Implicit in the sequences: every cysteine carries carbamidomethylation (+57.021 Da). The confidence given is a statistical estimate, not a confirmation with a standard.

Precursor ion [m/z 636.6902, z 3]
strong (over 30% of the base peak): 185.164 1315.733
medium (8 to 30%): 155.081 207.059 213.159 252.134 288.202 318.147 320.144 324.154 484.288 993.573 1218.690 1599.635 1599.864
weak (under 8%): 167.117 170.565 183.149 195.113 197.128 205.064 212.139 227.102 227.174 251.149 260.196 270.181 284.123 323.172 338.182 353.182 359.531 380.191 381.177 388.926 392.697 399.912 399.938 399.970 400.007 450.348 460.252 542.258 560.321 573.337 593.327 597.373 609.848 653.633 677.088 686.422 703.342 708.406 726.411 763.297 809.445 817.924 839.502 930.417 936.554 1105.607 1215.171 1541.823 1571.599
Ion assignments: [(260.196, "y2"), (484.288, "y4"), (597.373, "y5"), (726.411, "y6"), (839.502, "y7"), (936.554, "y8"), (993.573, "y9"), (1218.690, "y11"), (609.848, "y11++"), (1315.733, "y12"), (1541.823, "y14"), (213.159, "b2"), (270.181, "b3"), (593.327, "b6"), (708.406, "y6-H2O"), (185.164, "a2"), (155.081, "int GP"), (167.117, "int PP-CO"), (195.113, "int PP"), (227.102, "int PE"), (251.149, "int HI"), (252.134, "int GPP"), (323.172, "int PPQ"), (324.154, "int PPE"), (338.182, "int ISH"), (380.191, "int PPQG"), (381.177, "int GPPE")]
Proposed sequence: IVGPPEPPQGPLEISHIK
Assignment confidence: 99%
Molecular formula: C88H142N22O25
Calculated monoisotopic mass: 1907.0516 Da
Mass error: -1.5 ppm
Cleavages seen: 12 of 17
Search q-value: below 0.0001

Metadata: Sample from Schistosoma mansoni. Recorded for this sample: material: esophageal fragment of adult worm; time: adult, 45 days after mouse infection. Protease used: trypsin. The instrument used was Q Exactive HF.